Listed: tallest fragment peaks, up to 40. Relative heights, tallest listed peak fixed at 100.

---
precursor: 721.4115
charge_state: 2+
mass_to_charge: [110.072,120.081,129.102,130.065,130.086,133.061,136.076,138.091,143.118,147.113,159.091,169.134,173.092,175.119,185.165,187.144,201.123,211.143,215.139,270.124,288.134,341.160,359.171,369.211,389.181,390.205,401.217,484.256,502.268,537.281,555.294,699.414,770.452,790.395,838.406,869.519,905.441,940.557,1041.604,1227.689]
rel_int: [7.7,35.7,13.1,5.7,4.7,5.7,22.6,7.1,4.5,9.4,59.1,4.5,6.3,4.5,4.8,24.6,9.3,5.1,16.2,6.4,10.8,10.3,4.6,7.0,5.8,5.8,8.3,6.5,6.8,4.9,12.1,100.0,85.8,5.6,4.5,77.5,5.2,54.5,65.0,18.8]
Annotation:
W immonium	159.091
internal TA	173.092
y(1)	175.119
a(2)	187.144
internal PL	211.143
b(2)	215.139
internal WT-H2O	270.124
internal WT	288.134
internal WTA-H2O	341.160
internal WTA	359.171
y(3)	390.205
b(3)	401.217
b(4)-H2O	484.256
b(4)	502.268
b(5)-H2O	555.294
y(6)	699.414
y(7)	770.452
y(8)	869.519
y(9)	940.557
y(10)	1041.604
y(11)	1227.689
Proposed sequence: TLWTAVAPLVQSR
Confidence: near certain, 99%
Elemental formula: C66H108N18O18
Monoisotopic mass: 1440.8089 Da
Precursor error: -0.3 ppm
Share of listed intensity explained: 78%
Backbone bonds with an ion: 8 of 12
Taxon: Flavobacterium johnsoniae
Order taken from the database: T1-L2, P8-V10, Q11-S12

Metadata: The sample was prepared from Flavobacterium johnsoniae. Sample details: strain: CJ1827 (streptomycin-resistant derivative of ATCC 17061); material: cell lysate; medium: Casitone Yeast Extract (CYE); extract: anti-GFP co-immunoprecipitation after DSSO cross-linking. Enzyme: trypsin. Data were collected on Q Exactive Plus. Fragment m/z values are singly charged equivalents where a charge could be assigned, and as recorded otherwise.